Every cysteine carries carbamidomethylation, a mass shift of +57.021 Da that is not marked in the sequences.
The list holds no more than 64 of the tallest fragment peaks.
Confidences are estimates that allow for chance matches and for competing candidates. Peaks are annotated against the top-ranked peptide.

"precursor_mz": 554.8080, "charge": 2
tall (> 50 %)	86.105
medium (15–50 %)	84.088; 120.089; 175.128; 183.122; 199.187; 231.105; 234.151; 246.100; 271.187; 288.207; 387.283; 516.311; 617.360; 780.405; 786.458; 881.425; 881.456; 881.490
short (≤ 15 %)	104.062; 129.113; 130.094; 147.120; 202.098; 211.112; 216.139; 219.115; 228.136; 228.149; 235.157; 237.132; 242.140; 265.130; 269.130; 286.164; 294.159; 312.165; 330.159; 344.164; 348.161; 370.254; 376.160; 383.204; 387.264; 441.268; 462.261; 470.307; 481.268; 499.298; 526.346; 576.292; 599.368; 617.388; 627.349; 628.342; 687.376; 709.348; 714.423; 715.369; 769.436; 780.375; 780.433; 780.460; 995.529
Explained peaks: 129.113 = R immonium | 228.136 = b2 | 288.207 = y2 | 387.264 = y3 | 516.311 = y4 | 617.360 = y5 | 780.433 = y6 | 881.456 = y7 | 995.529 = y8
Possible peptides:
1. LNTYTEVLR, probability 99%
PTMs: none; Chemical formula: C49H81N13O16; Calculated monoisotopic mass: 1107.5924 Da; Precursor error: +8.1 ppm; Matched intensity: 16%; Observed mass: 1107.601 Da; Order not shown by the fragments: L8-R9

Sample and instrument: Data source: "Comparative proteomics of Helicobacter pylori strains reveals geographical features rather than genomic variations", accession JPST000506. Recorded for this sample: organism: Helicobacter pylori. Cleaved with trypsin.